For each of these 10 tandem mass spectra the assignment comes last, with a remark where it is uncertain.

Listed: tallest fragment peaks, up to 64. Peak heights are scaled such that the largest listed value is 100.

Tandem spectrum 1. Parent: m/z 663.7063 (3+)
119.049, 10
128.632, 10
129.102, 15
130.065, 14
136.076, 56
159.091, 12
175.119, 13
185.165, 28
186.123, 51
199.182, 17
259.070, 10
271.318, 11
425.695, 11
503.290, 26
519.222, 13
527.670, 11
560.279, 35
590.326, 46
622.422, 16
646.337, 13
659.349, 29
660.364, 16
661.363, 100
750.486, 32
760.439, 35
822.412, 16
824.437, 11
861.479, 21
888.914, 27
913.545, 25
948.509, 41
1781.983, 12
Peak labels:
m/z 175.119: y1 +R
m/z 503.290: y5
m/z 590.326: y6 +S
m/z 661.363: y7 +A
m/z 760.439: y8 +V
m/z 861.479: y9 +T
m/z 948.509: y10 +S
m/z 622.422: b5
m/z 750.486: b6 +Q
m/z 913.545: b7 +Y
m/z 136.076: imm Y
Best match: [Carbamidomethyl]-IIKPLQYQSTVASGTVAR
Confidence in the match: weak, 55%
Competing matches: IIK[Carbamidomethyl]PLQYQSTVASGTVAR (very weak, 15%)
Too few site-determining ions to place the modification firmly.

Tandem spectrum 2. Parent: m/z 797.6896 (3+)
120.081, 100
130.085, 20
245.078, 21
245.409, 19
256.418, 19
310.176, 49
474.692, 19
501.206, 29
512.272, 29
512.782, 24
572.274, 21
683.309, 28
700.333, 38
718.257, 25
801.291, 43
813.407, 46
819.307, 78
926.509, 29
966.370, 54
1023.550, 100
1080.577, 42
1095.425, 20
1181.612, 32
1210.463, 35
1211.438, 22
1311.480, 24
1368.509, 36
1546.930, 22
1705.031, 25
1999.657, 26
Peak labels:
m/z 310.176: y2 +YK
m/z 572.274: y4 +FD
m/z 700.333: y5 +Q
m/z 813.407: y6 +L
m/z 926.509: y7 +L
m/z 1023.550: y8 +P
m/z 512.272: y8++
m/z 1080.577: y9 +G
m/z 1181.612: y10 +T
m/z 501.206: b4
m/z 718.257: b6 +C[Carbamidomethyl]G
m/z 819.307: b7 +T
m/z 966.370: b8 +F
m/z 1095.425: b9 +E
m/z 1210.463: b10 +D
m/z 1311.480: b11 +T
m/z 1368.509: b12 +G
m/z 130.085: y1-NH3
m/z 683.309: y5-NH3
m/z 801.291: b7-H2O
m/z 474.692: b8-H2O++
m/z 245.078: internal ED
m/z 120.081: imm F
Best match: [Carbamidomethyl]-GRDDC[Carbamidomethyl]GTFEDTGPLLQFDYK
Confidence in the match: weak, 55%
Competing matches: GRDD[Carbamidomethyl]C[Carbamidomethyl]GTFEDTGPLLQFDYK (very weak, 10%); GRD[Carbamidomethyl]DC[Carbamidomethyl]GTFEDTGPLLQFDYK (very weak, 10%)
Too few site-determining ions to place the modification firmly.

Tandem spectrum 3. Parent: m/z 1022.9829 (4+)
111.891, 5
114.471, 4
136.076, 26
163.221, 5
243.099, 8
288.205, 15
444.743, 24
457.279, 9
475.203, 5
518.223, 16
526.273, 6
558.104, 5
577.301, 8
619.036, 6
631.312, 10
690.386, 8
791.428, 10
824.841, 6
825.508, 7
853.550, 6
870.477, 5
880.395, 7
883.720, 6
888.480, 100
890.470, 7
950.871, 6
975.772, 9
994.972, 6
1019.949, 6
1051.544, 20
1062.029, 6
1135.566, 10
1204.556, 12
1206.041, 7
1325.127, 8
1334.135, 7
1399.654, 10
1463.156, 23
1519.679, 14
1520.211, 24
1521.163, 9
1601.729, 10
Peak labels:
m/z 288.205: y2 +IR
m/z 577.301: y5 +SSD
m/z 690.386: y6 +I
m/z 791.428: y7 +T
m/z 888.480: y8 +P
m/z 444.743: y8++
m/z 1051.544: y9 +Y
m/z 526.273: y9++
m/z 243.099: b2 +[Delta:H(2)C(2)]-ES
m/z 518.223: b4 +FQ
m/z 631.312: b5 +I
m/z 1463.156: b24++
m/z 975.772: b24+++
m/z 1519.679: b25++ +L
m/z 870.477: y8-H2O
m/z 136.076: imm Y
Best match: [Delta:H(2)C(2)]-ESFQIFLDELHEHGQLHSMSSWMELYPTISSDIR
Confidence in the match: weak, 40%

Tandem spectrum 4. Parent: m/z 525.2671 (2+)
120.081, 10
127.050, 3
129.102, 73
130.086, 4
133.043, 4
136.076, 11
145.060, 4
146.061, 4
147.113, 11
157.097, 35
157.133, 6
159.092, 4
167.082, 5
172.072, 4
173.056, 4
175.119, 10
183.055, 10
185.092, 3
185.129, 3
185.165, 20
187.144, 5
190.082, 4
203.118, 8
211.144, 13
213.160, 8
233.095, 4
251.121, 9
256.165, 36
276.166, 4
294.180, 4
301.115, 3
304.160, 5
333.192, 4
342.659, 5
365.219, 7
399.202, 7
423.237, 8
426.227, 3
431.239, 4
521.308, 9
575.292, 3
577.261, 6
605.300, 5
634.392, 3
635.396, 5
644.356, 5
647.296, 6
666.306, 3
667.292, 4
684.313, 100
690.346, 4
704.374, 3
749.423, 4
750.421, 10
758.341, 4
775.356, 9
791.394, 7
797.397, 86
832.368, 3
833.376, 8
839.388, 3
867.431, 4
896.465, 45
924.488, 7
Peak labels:
m/z 147.113: y1 +K
m/z 294.180: y2 +F
m/z 365.219: y3 +A
m/z 521.308: y5 +GV
m/z 634.392: y6 +L
m/z 749.423: y7 +D
m/z 173.056: b2 +N[Deamidated]G
m/z 301.115: b3 +Q
m/z 129.102: y1-H2O
m/z 130.086: y1-NH3
m/z 145.060: a2
m/z 120.081: imm F
Best match: N[Deamidated]GQDLGVAFK
Confidence in the match: strong, 90%
Elemental formula: C46H72N12O16
Protein: Heterogeneous nuclear ribonucleoprotein U (HNRNPU, Q00839)
Taxon: Homo sapiens
Stretches of unproven order: N1-G2, G6-V7

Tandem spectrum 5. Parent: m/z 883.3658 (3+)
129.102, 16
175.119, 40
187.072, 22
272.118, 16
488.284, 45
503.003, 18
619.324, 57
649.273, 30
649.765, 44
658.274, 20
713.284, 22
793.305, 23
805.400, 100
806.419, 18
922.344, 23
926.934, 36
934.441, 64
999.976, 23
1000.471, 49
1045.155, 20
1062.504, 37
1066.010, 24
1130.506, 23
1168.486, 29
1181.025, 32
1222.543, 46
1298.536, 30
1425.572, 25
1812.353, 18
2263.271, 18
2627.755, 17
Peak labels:
m/z 175.119: y1 +R
m/z 488.284: y4 +EAL
m/z 619.324: y5 +M
m/z 805.400: y6 +W
m/z 934.441: y7 +E
m/z 1062.504: y8 +Q
m/z 1222.543: y9 +C[Carbamidomethyl]
m/z 1168.486: b9
m/z 649.273: b10++ +E
m/z 1425.572: b11 +Q
m/z 713.284: b11++
m/z 793.305: b12++ +C[Carbamidomethyl]
Best match: KYHFEC[Carbamidomethyl]SSEEQC[Carbamidomethyl]QEWMEALR at M+1
Confidence in the match: strong, 85%
Elemental formula: C112H163N31O38S3
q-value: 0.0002
Protein: Pleckstrin homology domain-containing family J member 1 (PLEKHJ1, Q9NW61)
Taxon: Homo sapiens
Stretches of unproven order: K1-E9, E17-L19

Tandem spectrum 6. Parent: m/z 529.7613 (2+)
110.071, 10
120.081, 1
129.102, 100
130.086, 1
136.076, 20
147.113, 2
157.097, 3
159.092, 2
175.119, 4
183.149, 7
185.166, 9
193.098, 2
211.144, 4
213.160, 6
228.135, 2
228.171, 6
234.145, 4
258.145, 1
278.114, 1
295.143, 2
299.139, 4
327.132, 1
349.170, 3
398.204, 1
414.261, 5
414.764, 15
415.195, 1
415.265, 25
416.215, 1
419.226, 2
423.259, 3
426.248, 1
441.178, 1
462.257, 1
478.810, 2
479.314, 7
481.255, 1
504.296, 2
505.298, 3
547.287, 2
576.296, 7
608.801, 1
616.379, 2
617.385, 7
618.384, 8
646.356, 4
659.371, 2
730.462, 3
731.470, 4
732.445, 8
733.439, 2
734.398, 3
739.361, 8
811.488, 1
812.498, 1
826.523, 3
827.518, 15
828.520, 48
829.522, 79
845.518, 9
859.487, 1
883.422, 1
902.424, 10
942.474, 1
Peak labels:
m/z 147.113: y1 +K
m/z 234.145: y2 +S
m/z 349.170: y3 +D
m/z 462.257: y4 +L
m/z 576.296: y5 +N
m/z 739.361: y6 +Y
m/z 902.424: y7 +Y
m/z 157.097: b2 +GV
m/z 130.086: y1-NH3
m/z 129.102: a2
m/z 441.178: internal YYN
m/z 136.076: imm Y
Best match: GVYYNLDSK
Confidence in the match: strong, 95%
Elemental formula: C48H71N11O16
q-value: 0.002
Protein: Josephin-2 (JOSD2, Q8TAC2)
Taxon: Homo sapiens
Stretches of unproven order: G1-V2

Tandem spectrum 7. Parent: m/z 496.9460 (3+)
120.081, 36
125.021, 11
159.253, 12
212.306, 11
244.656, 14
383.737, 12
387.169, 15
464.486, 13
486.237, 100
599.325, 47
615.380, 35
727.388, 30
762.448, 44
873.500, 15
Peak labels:
m/z 615.380: y6
m/z 762.448: y7 +F
m/z 387.169: b4
m/z 486.237: b5 +V
m/z 599.325: b6 +L
m/z 120.081: imm F
Best match: M[Oxidation]VS[Dehydrated]AVLQFGNIALK
Confidence in the match: very weak, 35%

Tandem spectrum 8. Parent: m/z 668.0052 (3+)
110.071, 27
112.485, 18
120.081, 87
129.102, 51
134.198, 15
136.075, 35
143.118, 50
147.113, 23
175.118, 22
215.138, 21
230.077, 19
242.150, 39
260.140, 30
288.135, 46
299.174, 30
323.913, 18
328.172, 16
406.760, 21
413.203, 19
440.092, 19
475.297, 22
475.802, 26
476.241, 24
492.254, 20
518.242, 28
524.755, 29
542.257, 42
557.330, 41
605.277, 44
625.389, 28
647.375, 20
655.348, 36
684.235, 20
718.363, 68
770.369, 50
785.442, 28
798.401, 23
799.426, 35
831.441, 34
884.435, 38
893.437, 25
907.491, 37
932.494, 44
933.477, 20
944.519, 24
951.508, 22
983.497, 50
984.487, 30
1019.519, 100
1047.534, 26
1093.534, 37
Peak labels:
m/z 147.113: y1 +K
m/z 476.241: y4 +EAE
m/z 605.277: y5 +E
m/z 718.363: y6 +L
m/z 831.441: y7 +L
m/z 932.494: y8 +T
m/z 1019.519: y9 +S
m/z 299.174: b2 +[Carbamidomethyl]-LQ
m/z 542.257: b4 +NE
m/z 655.348: b5 +L
m/z 770.369: b6 +D
m/z 983.497: b8 +NV
m/z 129.102: y1-H2O
m/z 143.118: a1
Best match: [Carbamidomethyl]-LQNELDNVSTLLEEAEK
Confidence in the match: weak, 40%
Competing matches: LQNE[Carbamidomethyl]LDNVSTLLEEAEK (very weak, 30%)
Too few site-determining ions to place the modification firmly.

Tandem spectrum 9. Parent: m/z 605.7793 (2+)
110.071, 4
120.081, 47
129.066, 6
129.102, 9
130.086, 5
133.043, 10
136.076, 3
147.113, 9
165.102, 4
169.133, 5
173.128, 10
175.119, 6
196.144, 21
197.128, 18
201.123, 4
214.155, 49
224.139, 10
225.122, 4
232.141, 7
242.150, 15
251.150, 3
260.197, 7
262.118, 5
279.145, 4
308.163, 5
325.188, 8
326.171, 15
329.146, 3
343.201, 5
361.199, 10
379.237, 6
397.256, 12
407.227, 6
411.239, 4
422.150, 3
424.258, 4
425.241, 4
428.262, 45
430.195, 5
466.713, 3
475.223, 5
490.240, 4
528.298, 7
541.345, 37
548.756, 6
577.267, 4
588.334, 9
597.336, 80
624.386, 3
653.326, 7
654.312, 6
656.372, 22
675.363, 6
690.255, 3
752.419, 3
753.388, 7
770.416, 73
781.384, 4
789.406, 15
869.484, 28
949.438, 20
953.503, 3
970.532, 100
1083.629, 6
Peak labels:
m/z 147.113: y1 +K
m/z 260.197: y2 +L
m/z 397.256: y3 +H
m/z 528.298: y4 +M
m/z 675.363: y5 +F
m/z 789.406: y6 +N
m/z 949.438: y7 +C[Carbamidomethyl]
m/z 475.223: y7++
m/z 548.756: y8++ +F
m/z 577.267: y9++ +G
m/z 262.118: b3 +GGF
m/z 422.150: b4 +C[Carbamidomethyl]
m/z 129.102: y1-H2O
m/z 130.086: y1-NH3
m/z 466.713: y7-NH3++
m/z 110.071: imm H
m/z 120.081: imm F
m/z 133.043: imm C(cam)
Best match: GGFC[Carbamidomethyl]NFMHLK
Confidence in the match: very strong, 99%
Elemental formula: C54H79N15O13S2
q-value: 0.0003
Protein: Splicing factor U2AF 35 kDa subunit (U2AF1, Q01081)
Taxon: Homo sapiens
Stretches of unproven order: none

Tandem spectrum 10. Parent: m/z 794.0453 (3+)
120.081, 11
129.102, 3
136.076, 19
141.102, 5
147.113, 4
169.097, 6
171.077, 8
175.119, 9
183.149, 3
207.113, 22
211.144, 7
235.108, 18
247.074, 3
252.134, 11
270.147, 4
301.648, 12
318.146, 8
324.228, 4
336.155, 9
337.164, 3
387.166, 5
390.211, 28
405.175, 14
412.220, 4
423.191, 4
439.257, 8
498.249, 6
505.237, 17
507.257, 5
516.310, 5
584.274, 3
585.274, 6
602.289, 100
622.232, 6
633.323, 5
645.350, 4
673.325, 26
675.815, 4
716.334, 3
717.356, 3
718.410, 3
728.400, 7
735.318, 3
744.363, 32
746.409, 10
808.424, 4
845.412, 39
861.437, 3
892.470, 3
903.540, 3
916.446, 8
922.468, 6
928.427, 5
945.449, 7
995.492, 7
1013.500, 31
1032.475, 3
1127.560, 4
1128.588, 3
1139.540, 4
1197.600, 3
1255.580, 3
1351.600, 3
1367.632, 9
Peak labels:
m/z 175.119: y1 +R
m/z 390.211: y3 +SQ
m/z 505.237: y4 +N[Deamidated]
m/z 602.289: y5 +P
m/z 301.648: y5++
m/z 673.325: y6 +A
m/z 337.164: y6++
m/z 744.363: y7 +A
m/z 845.412: y8 +T
m/z 916.446: y9 +A
m/z 1013.500: y10 +P
m/z 507.257: y10++
m/z 235.108: b2 +AY
m/z 336.155: b3 +T
m/z 423.191: b4 +S
m/z 633.323: b6 +PL
m/z 746.409: b7 +I
m/z 861.437: b8 +D
m/z 1139.540: b10 +MF
m/z 1367.632: b12 +NN
m/z 584.274: y5-H2O
m/z 995.492: y10-H2O
m/z 498.249: y10-H2O++
m/z 318.146: b3-H2O
m/z 405.175: b4-H2O
m/z 728.400: b7-H2O
m/z 207.113: a2
m/z 718.410: a7
m/z 141.102: internal PA-CO
m/z 169.097: internal PA
m/z 183.149: internal PL-CO
m/z 211.144: internal PL
m/z 247.074: internal DM
m/z 252.134: internal PAT-H2O
m/z 270.147: internal PAT
m/z 324.228: internal PLI
m/z 412.220: internal PATAA
m/z 439.257: internal PLID
m/z 120.081: imm F
m/z 136.076: imm Y
Best match: AYTSPLIDMFNNPATAAPN[Deamidated]SQR
Confidence in the match: very strong, 98%
Elemental formula: C103H158N28O35S
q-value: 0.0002
Protein: BAR/IMD domain-containing adapter protein 2-like 1 (BAIAP2L1, Q9UHR4)
Taxon: Homo sapiens
Stretches of unproven order: A1-Y2, P5-L6, M9-F10, S20-Q21

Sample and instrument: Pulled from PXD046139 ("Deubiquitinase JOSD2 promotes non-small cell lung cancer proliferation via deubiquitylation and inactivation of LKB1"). Taxon: Homo sapiens. The study asks how the deubiquitinase JOSD2 promotes non-small cell lung cancer growth, and it identifies LKB1 as a substrate whose kinase activity JOSD2 suppresses. Conditions of this sample: material: cell lysate affinity pull-down. The enzyme used for digestion was trypsin. The fragmentation method was HCD, and the measurements were made on Q Exactive Plus.